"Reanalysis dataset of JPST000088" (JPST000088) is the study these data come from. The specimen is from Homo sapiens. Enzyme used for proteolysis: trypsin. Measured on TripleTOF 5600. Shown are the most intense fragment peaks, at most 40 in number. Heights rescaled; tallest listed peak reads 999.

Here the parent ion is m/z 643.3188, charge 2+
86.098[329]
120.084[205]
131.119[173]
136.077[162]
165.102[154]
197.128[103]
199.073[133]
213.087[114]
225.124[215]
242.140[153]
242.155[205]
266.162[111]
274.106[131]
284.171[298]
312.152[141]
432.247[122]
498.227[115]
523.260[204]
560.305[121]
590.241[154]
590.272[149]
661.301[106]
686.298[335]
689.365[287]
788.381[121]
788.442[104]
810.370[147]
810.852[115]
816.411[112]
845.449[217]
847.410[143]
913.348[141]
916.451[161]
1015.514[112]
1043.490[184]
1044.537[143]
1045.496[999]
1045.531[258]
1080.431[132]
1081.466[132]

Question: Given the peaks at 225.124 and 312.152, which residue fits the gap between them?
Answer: The separation is 87.028, consistent with serine (S) at residue mass 87.032.

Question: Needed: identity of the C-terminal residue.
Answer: Lysine, written K.

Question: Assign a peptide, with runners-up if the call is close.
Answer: [-17.0265]-QISEGVEYIHK (0.99)

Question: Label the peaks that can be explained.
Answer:
284.171  y2
689.365  y5
788.442  y6
845.449  y7
225.124  b2
312.152  b3
498.227  b5
266.162  y2-H2O
197.128  a2
274.106  int SEG
86.098  imm. L/I
136.077  imm. Y